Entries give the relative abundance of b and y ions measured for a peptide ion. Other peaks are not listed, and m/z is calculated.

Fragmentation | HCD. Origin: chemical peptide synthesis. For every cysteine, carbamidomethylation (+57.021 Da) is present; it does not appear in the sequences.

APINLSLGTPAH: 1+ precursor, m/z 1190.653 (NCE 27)
156.077 : 21 [y(1)+]
324.167 : 98 [y(3)+]
396.224 : 15 [b(4)+]
425.214 : 30 [y(4)+]
482.236 : 57 [y(5)+]
509.308 : 36 [b(5)+]
595.320 : 49 [y(6)+]
596.340 : 24 [b(6)+]
682.352 : 65 [y(7)+]
709.424 : 34 [b(7)+]
766.446 : 37 [b(8)+]
795.436 : 24 [y(8)+]
867.493 : 100 [b(9)+]
909.479 : 51 [y(9)+]
1022.563 : 24 [y(10)+]
1035.583 : 54 [b(11)+]
1119.616 : 14 [y(11)+]

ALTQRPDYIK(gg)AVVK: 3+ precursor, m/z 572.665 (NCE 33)
147.113 : 11 [y(1)+]
185.128 : 15 [b(2)+]
246.181 : 14 [y(2)+]
286.176 : 2 [b(3)+]
345.250 : 4 [y(3)+]
386.258 : 1 [y(6)++]
416.287 : 8 [y(4)+]
651.880 : 6 [y(10)++]
658.425 : 13 [y(5)+]
715.909 : 13 [y(11)++]
766.433 : 100 [y(12)++]
782.416 : 5 [b(7)+]
822.975 : 7 [y(13)++]
934.572 : 4 [y(7)+]
945.479 : 4 [b(8)+]
1058.563 : 2 [b(9)+]
1146.652 : 4 [y(9)+]

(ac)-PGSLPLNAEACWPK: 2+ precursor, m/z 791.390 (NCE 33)
147.113 : 13 [y(1)+]
197.092 : 38 [b(2)+]
244.166 : 44 [y(2)+]
284.124 : 83 [b(3)+]
397.208 : 12 [b(4)+]
430.245 : 16 [y(3)+]
494.261 : 3 [b(5)+]
544.763 : 4 [y(9)++]
590.276 : 16 [y(4)+]
593.290 : 24 [y(10)++]
649.832 : 4 [y(11)++]
661.313 : 21 [y(5)+]
790.355 : 12 [y(6)+]
792.425 : 70 [b(8)+]
861.392 : 15 [y(7)+]
975.435 : 30 [y(8)+]
992.505 : 4 [b(10)+]
1088.519 : 10 [y(9)+]
1185.572 : 100 [y(10)+]

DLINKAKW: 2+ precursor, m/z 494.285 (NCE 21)
205.097 : 100 [y(1)+]
229.118 : 84 [b(2)+]
333.192 : 18 [y(2)+]
342.202 : 25 [b(3)+]
380.229 : 79 [y(6)++]
392.240 : 13 [b(7)++]
404.229 : 16 [y(3)+]
436.771 : 45 [y(7)++]
456.245 : 9 [b(4)+]
532.324 : 15 [y(4)+]
584.340 : 11 [b(5)+]
646.367 : 90 [y(5)+]
655.377 : 36 [b(6)+]
759.451 : 86 [y(6)+]
783.472 : 82 [b(7)+]

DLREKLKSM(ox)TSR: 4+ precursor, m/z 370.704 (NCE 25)
262.151 : 44 [y(2)+]
363.199 : 67 [y(3)+]
385.219 : 11 [b(3)+]
417.899 : 100 [y(10)+++]
419.726 : 67 [y(7)++]
455.594 : 44 [y(11)+++]
597.266 : 22 [y(5)+]

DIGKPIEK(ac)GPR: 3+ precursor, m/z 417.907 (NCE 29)
175.119 : 2 [y(1)+]
229.118 : 8 [b(2)+]
250.153 : 3 [y(4)++]
272.172 : 4 [y(2)+]
329.193 : 19 [y(3)+]
419.743 : 100 [y(7)++]
483.790 : 3 [y(8)++]
499.299 : 21 [y(4)+]
512.301 : 22 [y(9)++]
628.341 : 35 [y(5)+]
741.425 : 15 [y(6)+]
753.414 : 1 [b(7)+]
838.478 : 99 [y(7)+]

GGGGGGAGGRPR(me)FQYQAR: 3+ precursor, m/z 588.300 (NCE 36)
115.050 : 69 [b(2)+]
172.072 : 60 [b(3)+]
175.119 : 73 [y(1)+]
229.093 : 40 [b(4)+]
246.156 : 4 [y(2)+]
286.115 : 16 [b(5)+]
343.136 : 4 [b(6)+]
374.215 : 4 [y(3)+]
391.189 : 2 [b(11)++]
406.706 : 3 [y(6)++]
476.247 : 13 [b(12)++]
537.278 : 25 [y(4)+]
540.291 : 100 [y(8)++]
613.810 : 5 [b(14)++]
665.337 : 18 [y(5)+]
675.363 : 24 [y(11)++]
684.317 : 26 [b(10)+]
710.881 : 11 [y(12)++]
739.392 : 19 [y(13)++]
767.903 : 22 [y(14)++]
794.890 : 37 [b(17)++]
796.414 : 19 [y(15)++]
812.405 : 34 [y(6)+]
824.924 : 19 [y(16)++]
853.435 : 3 [y(17)++]

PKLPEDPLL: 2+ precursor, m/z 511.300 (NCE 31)
132.102 : 46 [y(1)+]
226.155 : 45 [b(2)+]
245.186 : 21 [y(2)+]
339.239 : 58 [b(3)+]
340.684 : 19 [b(6)++]
342.239 : 46 [y(3)+]
389.211 : 100 [b(7)++]
436.292 : 13 [b(4)+]
445.753 : 33 [b(8)++]
565.334 : 62 [b(5)+]
680.361 : 77 [b(6)+]
683.361 : 13 [y(6)+]
777.414 : 51 [b(7)+]
796.445 : 16 [y(7)+]
890.498 : 50 [b(8)+]